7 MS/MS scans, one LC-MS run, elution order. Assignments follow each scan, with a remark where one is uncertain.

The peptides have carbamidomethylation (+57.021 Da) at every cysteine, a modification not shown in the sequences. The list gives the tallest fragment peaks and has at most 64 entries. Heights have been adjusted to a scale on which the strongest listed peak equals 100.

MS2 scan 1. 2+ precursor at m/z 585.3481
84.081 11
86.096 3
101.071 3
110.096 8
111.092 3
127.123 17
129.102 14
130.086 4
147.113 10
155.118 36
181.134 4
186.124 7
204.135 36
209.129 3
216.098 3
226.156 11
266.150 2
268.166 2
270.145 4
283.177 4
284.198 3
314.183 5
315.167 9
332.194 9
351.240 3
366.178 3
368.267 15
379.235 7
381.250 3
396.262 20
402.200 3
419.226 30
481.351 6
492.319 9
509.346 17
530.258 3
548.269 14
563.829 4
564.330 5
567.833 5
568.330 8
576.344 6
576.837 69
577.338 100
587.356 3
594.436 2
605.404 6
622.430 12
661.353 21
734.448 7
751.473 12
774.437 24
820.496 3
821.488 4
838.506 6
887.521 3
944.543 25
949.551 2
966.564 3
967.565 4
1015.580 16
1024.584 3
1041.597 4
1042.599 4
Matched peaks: nothing assigned
First choice: unidentified

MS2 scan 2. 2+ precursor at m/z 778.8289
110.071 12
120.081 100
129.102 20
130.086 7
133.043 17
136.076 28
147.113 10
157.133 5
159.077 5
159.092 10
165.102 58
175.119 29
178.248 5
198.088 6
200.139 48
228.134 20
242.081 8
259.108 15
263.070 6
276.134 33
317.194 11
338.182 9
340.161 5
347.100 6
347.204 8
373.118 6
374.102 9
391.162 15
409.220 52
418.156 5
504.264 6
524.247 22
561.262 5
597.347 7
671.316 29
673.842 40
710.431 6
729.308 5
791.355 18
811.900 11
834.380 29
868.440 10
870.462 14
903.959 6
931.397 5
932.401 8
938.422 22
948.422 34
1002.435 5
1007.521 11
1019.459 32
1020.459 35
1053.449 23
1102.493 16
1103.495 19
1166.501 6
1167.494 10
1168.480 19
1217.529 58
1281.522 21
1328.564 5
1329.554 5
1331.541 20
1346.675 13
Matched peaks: nothing assigned
First choice: no peptide assigned

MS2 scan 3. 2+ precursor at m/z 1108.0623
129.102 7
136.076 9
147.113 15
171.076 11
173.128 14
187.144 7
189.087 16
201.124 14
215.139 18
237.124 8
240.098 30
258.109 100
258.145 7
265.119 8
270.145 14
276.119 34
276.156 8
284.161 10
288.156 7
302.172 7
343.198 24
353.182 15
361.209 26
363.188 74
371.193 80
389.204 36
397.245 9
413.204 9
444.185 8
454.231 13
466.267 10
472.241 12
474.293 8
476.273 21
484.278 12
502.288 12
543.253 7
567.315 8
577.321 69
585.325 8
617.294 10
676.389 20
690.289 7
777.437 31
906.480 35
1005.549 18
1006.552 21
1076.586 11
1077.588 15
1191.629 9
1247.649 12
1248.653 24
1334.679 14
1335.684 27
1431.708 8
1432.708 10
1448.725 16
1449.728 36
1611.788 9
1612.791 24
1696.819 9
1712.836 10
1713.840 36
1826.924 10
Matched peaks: nothing assigned
First choice: unassigned
Seems to contain ions of: TSSIITYNSGNAVETVTISEK/2 at m/z 1107.56, with y(1) 147.113, b(2) 189.087, b(3) 276.119, y(2) 276.156, y(3) 363.188, b(4) 389.204, y(4) 476.273, b(5) 502.288, y(5) 577.321, y(6) 676.389, y(7) 777.437, y(8) 906.480, y(9) 1005.549, y(10) 1076.586, y(12) 1247.649, y(13) 1334.679, y(14) 1448.725, y(15) 1611.788, y(16) 1712.836

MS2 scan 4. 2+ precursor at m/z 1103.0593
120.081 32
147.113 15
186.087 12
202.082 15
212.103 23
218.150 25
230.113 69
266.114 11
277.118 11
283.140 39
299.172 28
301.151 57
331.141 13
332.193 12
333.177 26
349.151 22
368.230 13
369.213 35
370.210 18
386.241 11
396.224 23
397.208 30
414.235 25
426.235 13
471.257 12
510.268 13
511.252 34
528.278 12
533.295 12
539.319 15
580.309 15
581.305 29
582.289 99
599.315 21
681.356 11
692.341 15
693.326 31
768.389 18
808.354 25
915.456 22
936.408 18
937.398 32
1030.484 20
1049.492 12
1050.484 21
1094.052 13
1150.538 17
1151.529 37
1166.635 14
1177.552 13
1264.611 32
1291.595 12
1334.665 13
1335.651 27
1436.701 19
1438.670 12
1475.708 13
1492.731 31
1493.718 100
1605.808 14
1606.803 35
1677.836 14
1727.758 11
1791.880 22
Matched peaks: nothing assigned
First choice: none found
Seems to contain ions of: QTAINAIGTALTIEDCTVNAK/2 at m/z 1102.56, with y(1) 147.113, y(2) 218.150, b(2) 230.113, b(3) 301.151, y(3) 332.193, b(4) 414.235, b(5) 528.278, b(6) 599.315, y(6) 692.341, y(8) 936.408, y(9) 1049.492, y(10) 1150.538, y(12) 1334.665, y(14) 1492.731, y(15) 1605.808

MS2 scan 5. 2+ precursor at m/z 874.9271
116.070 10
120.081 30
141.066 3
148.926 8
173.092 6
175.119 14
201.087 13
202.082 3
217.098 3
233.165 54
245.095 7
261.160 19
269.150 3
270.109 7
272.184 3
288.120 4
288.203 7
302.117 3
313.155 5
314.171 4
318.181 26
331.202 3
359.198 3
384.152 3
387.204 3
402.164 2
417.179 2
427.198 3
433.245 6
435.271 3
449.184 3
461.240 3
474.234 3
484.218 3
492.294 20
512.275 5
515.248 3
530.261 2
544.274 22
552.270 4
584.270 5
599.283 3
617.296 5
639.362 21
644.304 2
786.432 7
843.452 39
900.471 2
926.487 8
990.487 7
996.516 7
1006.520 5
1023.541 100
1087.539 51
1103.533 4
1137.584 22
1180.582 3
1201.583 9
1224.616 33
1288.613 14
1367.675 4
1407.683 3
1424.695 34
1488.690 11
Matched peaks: nothing assigned
First choice: no reliable match

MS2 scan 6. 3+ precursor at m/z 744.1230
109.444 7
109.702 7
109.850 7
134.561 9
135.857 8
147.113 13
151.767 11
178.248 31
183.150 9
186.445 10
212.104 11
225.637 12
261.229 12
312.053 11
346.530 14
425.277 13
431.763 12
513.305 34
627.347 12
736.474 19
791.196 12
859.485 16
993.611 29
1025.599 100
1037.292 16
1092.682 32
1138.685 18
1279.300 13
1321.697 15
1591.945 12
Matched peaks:
- y(9), 1025.599
- y(9) 2+, 513.305
- b(11), 1092.682
- b(10), 993.611
- b(7), 736.474
- y(10), 1138.685
- b(8) 2+, 425.277
- y(1), 147.113
- internal PN, 212.104
First choice: KQGIPIVLSGVLPNVENVLLK 0.90
Calculated monoisotopic mass: 2229.3460 Da; Precursor error: +0.5 ppm

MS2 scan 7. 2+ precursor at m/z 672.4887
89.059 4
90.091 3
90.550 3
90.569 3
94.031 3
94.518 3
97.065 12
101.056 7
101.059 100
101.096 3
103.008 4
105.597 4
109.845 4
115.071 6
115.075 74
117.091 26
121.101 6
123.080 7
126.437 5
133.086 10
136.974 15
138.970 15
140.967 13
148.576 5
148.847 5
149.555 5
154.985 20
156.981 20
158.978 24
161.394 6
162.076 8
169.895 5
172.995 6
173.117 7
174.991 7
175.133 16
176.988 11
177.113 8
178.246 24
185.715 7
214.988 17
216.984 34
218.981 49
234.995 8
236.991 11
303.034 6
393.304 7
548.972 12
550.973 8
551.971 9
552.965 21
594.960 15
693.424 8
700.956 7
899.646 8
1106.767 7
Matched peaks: nothing assigned
First choice: no confident match

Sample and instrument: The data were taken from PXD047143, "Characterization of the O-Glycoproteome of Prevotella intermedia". The sample derives from Prevotella intermedia ATCC 25611 = DSM 20706. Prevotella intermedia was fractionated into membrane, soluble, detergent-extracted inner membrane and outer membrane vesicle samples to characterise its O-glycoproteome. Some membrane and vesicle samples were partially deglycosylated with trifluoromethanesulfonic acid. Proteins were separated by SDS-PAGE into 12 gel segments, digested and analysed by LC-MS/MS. Enzyme used for proteolysis: trypsin. MS used: Orbitrap Fusion Lumos.